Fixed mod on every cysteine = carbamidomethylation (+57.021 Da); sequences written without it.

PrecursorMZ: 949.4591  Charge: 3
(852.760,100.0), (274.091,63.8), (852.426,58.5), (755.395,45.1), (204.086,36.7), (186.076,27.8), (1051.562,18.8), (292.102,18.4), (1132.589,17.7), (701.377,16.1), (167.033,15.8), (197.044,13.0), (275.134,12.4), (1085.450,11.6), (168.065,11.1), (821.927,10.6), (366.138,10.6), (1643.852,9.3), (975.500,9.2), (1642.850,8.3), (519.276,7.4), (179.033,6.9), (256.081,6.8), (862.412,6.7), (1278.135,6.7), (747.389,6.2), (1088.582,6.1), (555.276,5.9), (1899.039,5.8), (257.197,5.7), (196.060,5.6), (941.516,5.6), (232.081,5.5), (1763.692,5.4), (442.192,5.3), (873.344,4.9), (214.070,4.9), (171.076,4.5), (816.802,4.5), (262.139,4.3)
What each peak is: 274.091 NeuAc-H2O, 204.086 HexNAc, 186.076 HexNAc-H2O, 1051.562 Y1 2+, 292.102 NeuAc, 701.377 Y1 3+, 168.065 HexNAc-2H2O, 821.927 y14 2+, 366.138 HexHexNAc, 1643.852 y14 isotope, 975.500 y8, 1642.850 y14, 519.276 y4, 862.412 y7, 747.389 y6, 1088.582 y9, 555.276 int PTENI, 1899.039 Y0, 257.197 b2, 442.192 int PTEN, 262.139 y2
Candidates, best first:
1. KKPT[+947.3230]ENIIIDLDKEDK - 0.90
Intensity explained: 47%; Cleavages seen: 7 of 15; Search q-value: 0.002

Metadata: Cleaved with trypsin. These are HCD spectra.